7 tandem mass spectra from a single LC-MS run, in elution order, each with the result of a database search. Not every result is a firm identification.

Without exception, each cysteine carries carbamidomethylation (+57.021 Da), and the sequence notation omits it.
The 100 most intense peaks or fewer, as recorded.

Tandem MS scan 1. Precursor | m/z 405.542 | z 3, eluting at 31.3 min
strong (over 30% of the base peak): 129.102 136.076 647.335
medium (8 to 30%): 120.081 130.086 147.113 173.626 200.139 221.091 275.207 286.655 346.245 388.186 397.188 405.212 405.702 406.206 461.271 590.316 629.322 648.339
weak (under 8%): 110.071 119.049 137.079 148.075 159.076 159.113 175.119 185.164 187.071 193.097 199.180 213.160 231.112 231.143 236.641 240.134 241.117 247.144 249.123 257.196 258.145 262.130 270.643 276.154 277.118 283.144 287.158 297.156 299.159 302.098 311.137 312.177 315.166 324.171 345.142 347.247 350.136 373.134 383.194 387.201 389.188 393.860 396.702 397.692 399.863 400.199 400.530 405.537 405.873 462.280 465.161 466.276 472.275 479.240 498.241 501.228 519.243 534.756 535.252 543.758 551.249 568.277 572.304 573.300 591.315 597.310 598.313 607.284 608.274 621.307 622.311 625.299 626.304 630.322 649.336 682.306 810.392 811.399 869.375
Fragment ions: 147.11 y1, 275.21 y2, 346.25 y3, 173.63 y3^2, 461.27 y4, 231.14 y4^2, 590.32 y5, 647.34 y6, 324.17 y6^2, 810.39 y7, 479.24 y8^2, 543.76 y9^2, 258.15 b2, 568.28 b4, 625.30 b5, 869.38 b7, 534.76 b9^2, 129.10 y1-H2O, 130.09 y1-NH3, 257.20 y2-H2O, 572.30 y5-H2O, 286.66 y5-H2O^2, 629.32 y6-H2O, 315.17 y6-H2O^2, 396.70 y7-H2O^2, 397.19 y7-NH3^2, 535.25 y9-NH3^2, 240.13 b2-H2O, 241.12 b2-NH3, 387.20 b3-H2O, 388.19 b3-NH3, 551.25 b4-NH3, 607.28 b5-H2O, 608.27 b5-NH3, 399.86 p-NH3^3, 405.54 p^3, 159.08 internal GE-CO, 187.07 internal GE, 193.10 internal YG-CO, 200.14 internal AK, 221.09 internal YG, 249.12 internal EF-CO, 277.12 internal EF, 283.14 internal FY-CO, 302.10 internal GED, 311.14 internal FY, 350.14 internal YGE, 373.13 internal GEDA, 465.16 internal YGED, 120.08 imm. F, 136.08 imm. Y, 137.08 imm. Y M+1, 287.16 y5-H2O^2 M+1, 347.25 y3 M+1, 389.19 b3-NH3 M+1, 397.69 y7-NH3^2 M+1, 400.20 p-NH3^3 M+1, 400.53 p-NH3^3 M+2, 405.87 p^3 M+1, 591.32 y5 M+1, 626.30 b5 M+1, 630.32 y6-H2O M+1, 648.34 y6 M+1, 811.40 y7 M+1
Call: KEFYGEDAKK
Est. probability: 0.99
Monoisotopic mass: 1213.5979 Da

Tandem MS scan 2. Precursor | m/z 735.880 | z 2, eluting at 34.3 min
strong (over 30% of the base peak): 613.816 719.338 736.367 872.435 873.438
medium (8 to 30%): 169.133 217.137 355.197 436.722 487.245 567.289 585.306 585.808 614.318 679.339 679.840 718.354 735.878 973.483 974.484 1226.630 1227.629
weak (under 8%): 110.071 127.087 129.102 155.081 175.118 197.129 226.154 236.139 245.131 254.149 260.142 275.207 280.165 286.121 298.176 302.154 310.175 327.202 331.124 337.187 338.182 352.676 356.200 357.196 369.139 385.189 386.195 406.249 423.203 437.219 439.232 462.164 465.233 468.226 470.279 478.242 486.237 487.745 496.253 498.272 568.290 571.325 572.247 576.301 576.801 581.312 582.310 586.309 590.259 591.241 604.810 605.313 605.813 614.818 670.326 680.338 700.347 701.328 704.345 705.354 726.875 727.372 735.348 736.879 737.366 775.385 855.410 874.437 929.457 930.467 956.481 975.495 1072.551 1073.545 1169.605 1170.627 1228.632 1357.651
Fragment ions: 175.12 y1, 338.18 y2, 439.23 y3, 496.25 y4, 567.29 y5, 704.35 y6, 775.39 y7, 872.44 y8, 436.72 y8^2, 973.48 y9, 487.25 y9^2, 1072.55 y10, 1169.61 y11, 585.31 y11^2, 1226.63 y12, 613.82 y12^2, 679.34 y13^2, 245.13 b2, 302.15 b3, 498.27 b5, 478.24 y4-H2O, 855.41 y8-NH3, 576.30 y11-H2O^2, 604.81 y12-H2O^2, 670.33 y13-H2O^2, 581.31 b6-H2O, 217.14 a2, 470.28 a5, 726.88 p-H2O^2, 727.37 p-NH3^2, 735.88 p^2, 127.09 internal GP-CO, 155.08 internal GP, 169.13 internal PV-CO, 197.13 internal PV, 254.15 internal GPV, 280.17 internal PVT-H2O, 286.12 internal MGP, 298.18 internal PVT, 355.20 internal GPVT, 385.19 internal MGPV, 110.07 imm. H, 356.20 internal GPVT M+1, 386.20 internal MGPV M+1, 487.75 y9^2 M+1, 568.29 y5 M+1, 576.80 y11-H2O^2 M+1, 582.31 b6-H2O M+1, 585.81 y11^2 M+1, 586.31 y11^2 M+2, 605.31 y12-H2O^2 M+1, 605.81 y12-H2O^2 M+2, 614.32 y12^2 M+1, 614.82 y12^2 M+2, 679.84 y13^2 M+1, 680.34 y13^2 M+2, 705.35 y6 M+1, 873.44 y8 M+1, 874.44 y8 M+2, 974.48 y9 M+1, 975.50 y9 M+2, 1073.55 y10 M+1, 1227.63 y12 M+1, 1228.63 y12 M+2
Call: IMGPVTPAHAGTYR
Est. probability: 0.70
Alternatives: LMGPVTPAHAGTYR, probability 0.25

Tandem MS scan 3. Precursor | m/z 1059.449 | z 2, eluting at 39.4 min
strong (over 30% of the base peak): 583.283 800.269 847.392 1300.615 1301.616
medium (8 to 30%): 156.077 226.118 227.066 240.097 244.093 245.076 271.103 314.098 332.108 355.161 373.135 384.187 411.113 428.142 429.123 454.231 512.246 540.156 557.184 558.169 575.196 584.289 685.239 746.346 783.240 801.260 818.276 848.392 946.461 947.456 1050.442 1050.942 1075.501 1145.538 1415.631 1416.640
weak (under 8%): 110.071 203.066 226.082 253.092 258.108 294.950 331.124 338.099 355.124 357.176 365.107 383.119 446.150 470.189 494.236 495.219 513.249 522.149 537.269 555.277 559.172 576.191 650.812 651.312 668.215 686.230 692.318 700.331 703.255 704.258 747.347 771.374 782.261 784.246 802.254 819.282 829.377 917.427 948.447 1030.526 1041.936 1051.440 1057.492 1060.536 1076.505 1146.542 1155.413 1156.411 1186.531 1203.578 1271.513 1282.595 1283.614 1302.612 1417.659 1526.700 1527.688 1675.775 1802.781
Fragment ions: 156.08 y1, 271.10 y2, 384.19 y3, 512.25 y4, 583.28 y5, 746.35 y6, 847.39 y7, 946.46 y8, 1075.50 y9, 1300.62 y11, 650.81 y11^2, 1415.63 y12, 244.09 b2, 331.12 b3, 446.15 b4, 575.20 b5, 703.26 b6, 818.28 b7, 253.09 y2-H2O, 494.24 y4-H2O, 495.22 y4-NH3, 829.38 y7-H2O, 1057.49 y9-H2O, 1186.53 y10-NH3, 1282.60 y11-H2O, 226.08 b2-H2O, 227.07 b2-NH3, 314.10 b3-NH3, 428.14 b4-H2O, 429.12 b4-NH3, 557.18 b5-H2O, 558.17 b5-NH3, 685.24 b6-H2O, 686.23 b6-NH3, 800.27 b7-H2O, 801.26 b7-NH3, 1155.41 b10-NH3, 1050.44 p-H2O^2, 1050.94 p-NH3^2, 203.07 internal DS, 226.12 internal PQ, 240.10 internal EQ-H2O, 245.08 internal DE, 258.11 internal EQ, 332.11 internal SDE, 355.12 internal DEQ-H2O, 355.16 internal PQE, 357.18 internal QEV, 373.14 internal DEQ, 454.23 internal PQEV, 470.19 internal EQDP, 555.28 internal PQEVT, 110.07 imm. H, 513.25 y4 M+1, 559.17 b5-NH3 M+1, 584.29 y5 M+1, 651.31 y11^2 M+1, 704.26 b6 M+1, 747.35 y6 M+1, 819.28 b7 M+1, 848.39 y7 M+1, 1051.44 p-NH3^2 M+1, 1076.51 y9 M+1, 1156.41 b10-NH3 M+1, 1301.62 y11 M+1, 1302.61 y11 M+2, 1416.64 y12 M+1
Call: QDSDEQDPQEVTYAQLDH
Est. probability: 0.99
Monoisotopic mass: 2116.8821 Da

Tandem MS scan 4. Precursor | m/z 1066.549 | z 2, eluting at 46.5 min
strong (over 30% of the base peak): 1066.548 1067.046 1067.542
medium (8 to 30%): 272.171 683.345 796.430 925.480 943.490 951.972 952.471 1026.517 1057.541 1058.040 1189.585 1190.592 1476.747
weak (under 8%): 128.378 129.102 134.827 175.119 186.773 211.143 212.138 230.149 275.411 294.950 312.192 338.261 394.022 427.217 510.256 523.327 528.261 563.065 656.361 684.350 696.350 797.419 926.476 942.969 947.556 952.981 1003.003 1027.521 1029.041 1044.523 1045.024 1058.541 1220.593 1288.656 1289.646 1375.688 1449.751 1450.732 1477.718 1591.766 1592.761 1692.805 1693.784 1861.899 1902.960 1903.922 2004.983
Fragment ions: 175.12 y1, 272.17 y2, 683.35 y6, 796.43 y7, 925.48 y8, 1026.52 y9, 1189.59 y10, 1288.66 y11, 1375.69 y12, 1476.75 y13, 1591.77 y14, 1692.81 y15, 1902.96 y17, 951.97 y17^2, 230.15 b2, 656.36 b6, 1449.75 b13, 942.97 y17-H2O^2, 212.14 b2-H2O, 523.33 b5-H2O, 1057.54 p-H2O^2, 1058.04 p-NH3^2, 1066.55 p^2, 211.14 internal PL, 312.19 internal TPL, 427.22 internal PLTD, 684.35 y6 M+1, 926.48 y8 M+1, 952.47 y17^2 M+1, 952.98 y17^2 M+2, 1027.52 y9 M+1, 1058.54 p-NH3^2 M+1, 1067.05 p^2 M+1, 1067.54 p^2 M+2, 1190.59 y10 M+1, 1592.76 y14 M+1
Call: KTPLTDTSVYTELPNAEPR
Est. probability: 0.99
Monoisotopic mass: 2131.0797 Da

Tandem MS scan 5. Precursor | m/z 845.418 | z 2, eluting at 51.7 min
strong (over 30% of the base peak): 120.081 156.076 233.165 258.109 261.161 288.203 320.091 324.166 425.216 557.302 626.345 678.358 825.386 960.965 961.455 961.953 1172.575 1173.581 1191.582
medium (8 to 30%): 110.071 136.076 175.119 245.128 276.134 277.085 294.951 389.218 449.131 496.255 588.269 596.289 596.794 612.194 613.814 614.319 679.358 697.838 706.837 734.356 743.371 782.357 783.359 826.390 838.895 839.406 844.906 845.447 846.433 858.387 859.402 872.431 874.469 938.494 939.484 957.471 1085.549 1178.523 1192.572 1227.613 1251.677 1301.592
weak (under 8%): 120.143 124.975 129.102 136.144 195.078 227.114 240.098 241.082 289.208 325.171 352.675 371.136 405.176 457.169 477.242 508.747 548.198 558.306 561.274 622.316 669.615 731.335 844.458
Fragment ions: 156.08 y1, 227.11 y2, 324.17 y3, 425.22 y4, 678.36 y7, 825.39 y8, 1085.55 y10, 1172.58 y11, 261.16 b2, 389.22 b3, 706.84 y13-NH3^2, 588.27 b5-NH3, 734.36 b6-H2O, 233.17 a2, 405.18 internal FQE, 110.07 imm. H, 120.08 imm. F, 325.17 y3 M+1, 679.36 y7 M+1, 826.39 y8 M+1, 1173.58 y11 M+1
Call: IFQESFIM[+15.9949]GPVTPAH
Est. probability: 0.99
Monoisotopic mass: 1688.8232 Da

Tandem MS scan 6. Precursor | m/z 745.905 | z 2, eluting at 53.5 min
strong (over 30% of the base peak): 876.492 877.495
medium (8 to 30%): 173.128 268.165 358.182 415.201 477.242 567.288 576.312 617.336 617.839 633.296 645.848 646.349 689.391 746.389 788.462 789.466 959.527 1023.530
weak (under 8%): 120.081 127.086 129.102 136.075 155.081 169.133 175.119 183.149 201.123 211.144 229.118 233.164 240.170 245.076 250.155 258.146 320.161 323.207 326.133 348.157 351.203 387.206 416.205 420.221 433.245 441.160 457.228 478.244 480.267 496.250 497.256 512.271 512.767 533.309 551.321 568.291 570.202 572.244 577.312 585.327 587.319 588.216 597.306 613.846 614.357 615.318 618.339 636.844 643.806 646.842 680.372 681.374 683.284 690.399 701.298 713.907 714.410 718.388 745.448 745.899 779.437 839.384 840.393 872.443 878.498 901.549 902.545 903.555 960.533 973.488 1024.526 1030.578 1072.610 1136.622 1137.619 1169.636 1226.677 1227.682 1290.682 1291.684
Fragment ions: 175.12 y1, 496.25 y4, 567.29 y5, 680.37 y6, 779.44 y7, 876.49 y8, 1023.53 y9, 512.27 y9^2, 1136.62 y10, 617.34 y11^2, 1290.68 y12, 645.85 y12^2, 201.12 b2, 258.15 b3, 615.32 b6, 478.24 y4-H2O, 959.53 y9-CH4SO, 480.27 y9-CH4SO^2, 1072.61 y10-CH4SO, 613.85 y12-CH4SO^2, 636.84 y12-H2O^2, 551.32 b6-CH4SO, 597.31 b6-H2O, 173.13 a2, 587.32 a6, 713.91 p-CH4SO^2, 127.09 internal GP-CO, 155.08 internal GP, 183.15 internal PL-CO, 211.14 internal PL, 268.17 internal IGP, 358.18 internal PLM[+15.9949], 415.20 internal GPLM[+15.9949], 136.08 imm. Y, 416.21 internal GPLM[+15.9949] M+1, 497.26 y4 M+1, 512.77 y9^2 M+1, 568.29 y5 M+1, 617.84 y11^2 M+1, 618.34 y11^2 M+2, 646.35 y12^2 M+1, 681.37 y6 M+1, 714.41 p-CH4SO^2 M+1, 877.50 y8 M+1, 878.50 y8 M+2, 960.53 y9-CH4SO M+1, 1024.53 y9 M+1, 1291.68 y12 M+1
Call: SIGPLM[+15.9949]PVLAGTYR
Est. probability: 0.99
Monoisotopic mass: 1489.7963 Da

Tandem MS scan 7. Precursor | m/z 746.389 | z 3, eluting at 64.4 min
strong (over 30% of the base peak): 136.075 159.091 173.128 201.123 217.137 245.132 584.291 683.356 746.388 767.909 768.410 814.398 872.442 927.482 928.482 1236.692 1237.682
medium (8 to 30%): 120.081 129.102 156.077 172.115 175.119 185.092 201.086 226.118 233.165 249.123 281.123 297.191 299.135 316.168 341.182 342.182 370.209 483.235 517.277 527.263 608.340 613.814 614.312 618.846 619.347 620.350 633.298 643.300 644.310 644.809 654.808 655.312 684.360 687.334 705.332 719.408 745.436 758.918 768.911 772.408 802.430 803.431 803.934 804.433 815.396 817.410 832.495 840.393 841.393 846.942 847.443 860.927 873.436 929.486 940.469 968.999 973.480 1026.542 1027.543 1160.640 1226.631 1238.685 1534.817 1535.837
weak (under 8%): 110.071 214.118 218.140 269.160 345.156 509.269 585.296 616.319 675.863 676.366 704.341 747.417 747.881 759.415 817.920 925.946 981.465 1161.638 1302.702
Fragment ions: 175.12 y1, 483.24 y4, 584.29 y5, 683.36 y6, 814.40 y7, 927.48 y8, 1026.54 y9, 1236.69 y11, 618.85 y11^2, 675.86 y12^2, 1534.82 y14, 767.91 y14^2, 803.43 y15^2, 846.94 y16^2, 201.12 b2, 341.18 b4-H2O, 527.26 b5-H2O, 173.13 a2, 746.39 p^3, 185.09 internal PS, 217.14 internal IM-CO, 245.13 internal IM, 281.12 internal PSN-H2O, 299.14 internal PSN, 345.16 internal TGW, 509.27 internal PSNPL, 608.34 internal PSNPLV, 110.07 imm. H, 159.09 imm. W, 218.14 internal IM-CO M+1, 342.18 b4-H2O M+1, 585.30 y5 M+1, 619.35 y11^2 M+1, 676.37 y12^2 M+1, 684.36 y6 M+1, 768.41 y14^2 M+1, 768.91 y14^2 M+2, 803.93 y15^2 M+1, 804.43 y15^2 M+2, 815.40 y7 M+1, 847.44 y16^2 M+1, 928.48 y8 M+1, 929.49 y8 M+2, 1027.54 y9 M+1
Call: SLTGWSAPSNPLVIMVTGNHR
Est. probability: 0.99
Monoisotopic mass: 2236.1423 Da

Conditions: The analysed material came from Homo sapiens. Fragmentation was done with HCD.